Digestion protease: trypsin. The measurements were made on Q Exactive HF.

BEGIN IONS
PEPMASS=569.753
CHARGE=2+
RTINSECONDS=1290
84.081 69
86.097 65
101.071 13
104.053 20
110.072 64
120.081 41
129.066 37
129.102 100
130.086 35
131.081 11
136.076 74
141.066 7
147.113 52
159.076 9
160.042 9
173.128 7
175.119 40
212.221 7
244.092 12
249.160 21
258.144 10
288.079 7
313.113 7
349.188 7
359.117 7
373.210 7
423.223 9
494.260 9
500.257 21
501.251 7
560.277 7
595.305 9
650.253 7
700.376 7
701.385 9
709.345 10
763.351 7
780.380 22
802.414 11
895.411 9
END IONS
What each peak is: y1 +K = 147.113; y3 +FE = 423.223; y4 +A = 494.260; y5 +T = 595.305; y6 +N = 709.345; y7 +A = 780.380; y8 +D = 895.411; b2 +AG = 129.066; b3 +D = 244.092; b4 +D = 359.117; y1-H2O = 129.102; y1-NH3 = 130.086; y2-H2O = 258.144; y7-NH3 = 763.351; a2 = 101.071; internal GDD = 288.079; immonium K-NH3 = 84.081; immonium F = 120.081
Top hit: AGDDANTAFEK - 99%
Chemical formula: C47H71N13O20
Calculated monoisotopic mass: 1137.4938 Da
Backbone bonds with an ion: 8 of 10
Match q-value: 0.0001
Precursor neutral mass: 1137.491 Da
Residues whose order the peaks leave open: A1-G2, F9-E10